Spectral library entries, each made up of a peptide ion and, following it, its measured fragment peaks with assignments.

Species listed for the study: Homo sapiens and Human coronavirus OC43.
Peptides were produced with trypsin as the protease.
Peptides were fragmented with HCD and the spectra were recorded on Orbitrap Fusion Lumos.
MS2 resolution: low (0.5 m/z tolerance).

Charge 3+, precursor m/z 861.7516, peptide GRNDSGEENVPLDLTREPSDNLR
- 175.21 [27] [y1]
- 197.20 [8] [b2-NH3]
- 201.32 [9]
- 326.24 [9]
- 356.23 [9]
- 369.38 [9]
- 402.30 [49] [y3]
- 403.23 [23]
- 443.28 [30] [b4]
- 444.29 [10] [b4 iso1]
- 489.26 [9]
- 530.17 [21] [b5]
- 533.46 [9]
- 541.39 [9]
- 601.08 [100] [y10++]
- 701.33 [26] [y6]
- 731.07 [10]
- 739.41 [11]
- 746.52 [12]
- 763.53 [24] [y13++]
- 800.96 [10]
- 807.48 [9]
- 818.16 [12]
- 828.47 [12]
- 830.36 [18] [y7]
- 831.27 [14]
- 845.28 [16] [b8]
- 847.45 [12]
- 850.45 [42]
- 855.60 [16]
- 856.51 [94]
- 863.88 [37]
- 870.31 [19] [y15++]
- 928.21 [10]
- 934.03 [16]
- 942.23 [25] [b17++ or b9-NH3]
- 959.66 [9]
- 1000.20 [10]
- 1012.25 [10]
- 1020.44 [11]
- 1022.97 [10]
- 1027.47 [10] [y18++]
- 1032.42 [11]
- 1043.33 [10]
- 1058.52 [25] [b10]
- 1059.47 [10] [b10 iso1]
- 1062.85 [12]
- 1071.61 [76]
- 1072.65 [12]
- 1076.38 [11]
- 1077.41 [17]
- 1078.48 [17]
- 1091.66 [41] [b20++]
- 1092.56 [44]
- 1129.24 [14]
- 1149.27 [11]
- 1185.94 [16] [y21++]
- 1186.76 [12]
- 1214.09 [15]
- 1383.78 [14] [b13]
- 1384.64 [10] [b13 iso1]
- 1385.55 [16]
- 1508.69 [9]
- 1510.00 [9]
Conf.: high